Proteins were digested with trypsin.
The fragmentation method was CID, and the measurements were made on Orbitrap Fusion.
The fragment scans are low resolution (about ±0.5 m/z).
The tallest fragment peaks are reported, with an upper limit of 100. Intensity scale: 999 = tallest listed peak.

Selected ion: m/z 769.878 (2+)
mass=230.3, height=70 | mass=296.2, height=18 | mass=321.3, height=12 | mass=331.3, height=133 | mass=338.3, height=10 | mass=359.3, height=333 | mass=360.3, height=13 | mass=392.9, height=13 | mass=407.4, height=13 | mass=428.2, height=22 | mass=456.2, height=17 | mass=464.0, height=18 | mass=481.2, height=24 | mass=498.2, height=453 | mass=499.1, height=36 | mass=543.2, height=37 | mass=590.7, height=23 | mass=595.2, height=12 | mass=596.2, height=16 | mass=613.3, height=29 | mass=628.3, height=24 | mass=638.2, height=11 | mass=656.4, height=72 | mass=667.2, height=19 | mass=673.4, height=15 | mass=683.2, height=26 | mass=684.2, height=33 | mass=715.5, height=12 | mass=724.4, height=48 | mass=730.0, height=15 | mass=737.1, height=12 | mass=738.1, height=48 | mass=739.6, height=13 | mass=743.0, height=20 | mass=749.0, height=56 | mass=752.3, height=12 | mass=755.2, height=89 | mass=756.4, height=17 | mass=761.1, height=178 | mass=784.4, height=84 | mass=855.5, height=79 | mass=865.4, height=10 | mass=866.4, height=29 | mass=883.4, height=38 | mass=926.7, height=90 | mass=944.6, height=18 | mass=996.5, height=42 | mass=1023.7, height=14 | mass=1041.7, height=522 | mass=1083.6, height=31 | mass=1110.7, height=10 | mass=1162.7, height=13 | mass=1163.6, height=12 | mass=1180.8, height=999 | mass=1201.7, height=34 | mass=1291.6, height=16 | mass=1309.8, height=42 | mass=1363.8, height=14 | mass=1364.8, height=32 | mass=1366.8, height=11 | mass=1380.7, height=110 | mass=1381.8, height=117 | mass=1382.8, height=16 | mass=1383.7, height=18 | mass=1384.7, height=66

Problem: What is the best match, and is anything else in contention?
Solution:
  [+229.1629]-EPSLQAADC[+57.0215]YR (0.99)

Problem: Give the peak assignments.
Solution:
m/z 331.3: a1+
m/z 359.3: b1+
m/z 360.3: b1+ isotope
m/z 428.2: a2+
m/z 481.2: y3-NH3+
m/z 498.2: y3+
m/z 499.1: y3+ isotope
m/z 543.2: b3+
m/z 590.7: y10++
m/z 613.3: y4+
m/z 628.3: a4+
m/z 656.4: b4+
m/z 684.2: y5+
m/z 755.2: y6+
m/z 761.1: prec-H2O++
m/z 784.4: b5+
m/z 855.5: b6+
m/z 866.4: y7-NH3+
m/z 883.4: y7+
m/z 926.7: b7+
m/z 996.5: y8+
m/z 1041.7: b8+
m/z 1083.6: y9+
m/z 1180.8: y10+
m/z 1201.7: b9+
m/z 1364.8: b10+

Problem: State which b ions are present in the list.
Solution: b1, b3, b4, b5, b6, b7, b8, b9 and b10.

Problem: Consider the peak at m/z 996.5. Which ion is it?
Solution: m/z 996.5: y8+, the last 8 residues (LQAADCYR), charge 1+.

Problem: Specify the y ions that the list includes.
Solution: y3, y4, y5, y6, y7, y8, y9 and y10.

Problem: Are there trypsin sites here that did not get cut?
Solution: None were missed.